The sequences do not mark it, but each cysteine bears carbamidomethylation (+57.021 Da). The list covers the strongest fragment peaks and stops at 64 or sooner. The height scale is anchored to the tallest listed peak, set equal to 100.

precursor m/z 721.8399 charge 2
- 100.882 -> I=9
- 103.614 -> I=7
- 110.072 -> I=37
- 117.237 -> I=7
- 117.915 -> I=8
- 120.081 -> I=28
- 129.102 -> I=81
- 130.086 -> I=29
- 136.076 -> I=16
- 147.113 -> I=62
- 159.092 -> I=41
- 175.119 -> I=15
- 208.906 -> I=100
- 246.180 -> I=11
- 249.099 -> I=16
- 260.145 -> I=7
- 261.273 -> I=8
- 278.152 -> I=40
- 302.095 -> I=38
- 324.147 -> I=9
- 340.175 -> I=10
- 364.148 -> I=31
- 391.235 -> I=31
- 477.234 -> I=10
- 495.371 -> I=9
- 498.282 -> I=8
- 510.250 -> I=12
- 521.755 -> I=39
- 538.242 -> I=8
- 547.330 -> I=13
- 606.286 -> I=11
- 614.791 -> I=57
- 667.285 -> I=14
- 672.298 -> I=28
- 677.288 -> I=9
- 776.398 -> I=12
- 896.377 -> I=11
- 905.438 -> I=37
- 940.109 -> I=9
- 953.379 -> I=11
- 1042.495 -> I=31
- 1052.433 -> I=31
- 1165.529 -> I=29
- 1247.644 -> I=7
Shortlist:
#1 VDWHENDGVLMK (almost certain)
Modified residues: none
Elemental formula: C63H95N17O20S
Observed mass: 1441.665 Da
Residues whose order the peaks leave open: N6-D7
Labelled peaks: 110.072 [imm. H], 129.102 [y1-H2O], 130.086 [y1-NH3], 147.113 [y1], 159.092 [imm. W], 260.145 [y2-H2O], 278.152 [y2], 324.147 [int WH], 391.235 [y3], 510.250 [a4], 521.755 [y9²⁺], 538.242 [b4], 547.330 [y5], 606.286 [y10-NH3²⁺], 614.791 [y10²⁺], 667.285 [b5], 672.298 [y11²⁺], 776.398 [y7], 905.438 [y8], 953.379 [b8], 1042.495 [y9], 1052.433 [b9], 1165.529 [b10]

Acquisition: This sample is of Arabidopsis thaliana origin. Experimental condition: strain: Columbia-0; genotype: wild type. The protease here was trypsin. Spectra were recorded on Q Exactive HF using HCD fragmentation.